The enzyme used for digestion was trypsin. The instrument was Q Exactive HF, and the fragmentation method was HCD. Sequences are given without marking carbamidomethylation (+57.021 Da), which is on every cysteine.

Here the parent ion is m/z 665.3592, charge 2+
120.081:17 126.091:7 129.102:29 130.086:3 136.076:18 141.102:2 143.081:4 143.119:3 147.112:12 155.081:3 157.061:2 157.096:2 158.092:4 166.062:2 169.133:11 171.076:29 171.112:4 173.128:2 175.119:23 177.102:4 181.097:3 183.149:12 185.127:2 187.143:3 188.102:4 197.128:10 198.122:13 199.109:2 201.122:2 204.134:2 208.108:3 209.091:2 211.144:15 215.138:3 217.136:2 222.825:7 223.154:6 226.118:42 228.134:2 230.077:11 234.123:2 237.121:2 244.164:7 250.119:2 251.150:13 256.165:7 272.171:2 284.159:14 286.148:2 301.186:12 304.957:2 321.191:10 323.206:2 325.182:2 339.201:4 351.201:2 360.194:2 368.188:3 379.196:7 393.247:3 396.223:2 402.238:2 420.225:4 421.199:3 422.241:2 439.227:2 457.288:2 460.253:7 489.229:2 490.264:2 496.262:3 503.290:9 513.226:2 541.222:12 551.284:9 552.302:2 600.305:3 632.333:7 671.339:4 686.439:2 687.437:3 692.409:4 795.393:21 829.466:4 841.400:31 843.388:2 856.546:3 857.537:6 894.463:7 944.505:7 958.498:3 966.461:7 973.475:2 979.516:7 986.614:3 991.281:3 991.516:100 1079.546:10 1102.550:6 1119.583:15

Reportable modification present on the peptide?
No, none to report.

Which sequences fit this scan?
- LPQPVYETVQR (very high)

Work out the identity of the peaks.
991.516 = y8, 175.119 = y1, 795.393 = y6, 136.076 = imm(Y), 211.144 = b2, 1119.583 = y9, 183.149 = a2, 321.191 = b3-H2O, 503.290 = y4, 551.284 = y9-H2O 2+, 894.463 = y7, 632.333 = y5, 1102.550 = y9-NH3, 339.201 = b3, 158.092 = y1-NH3, 600.305 = y10-NH3 2+, 496.262 = y8 2+, 286.148 = y2-NH3, 489.229 = internal PVYE, 402.238 = y3, 439.227 = y7-NH3 2+, 422.241 = internal PQPV

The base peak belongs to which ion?
The identity of the m/z 991.516 peak is y8: the last 8 residues (PVYETVQR), charge 1+.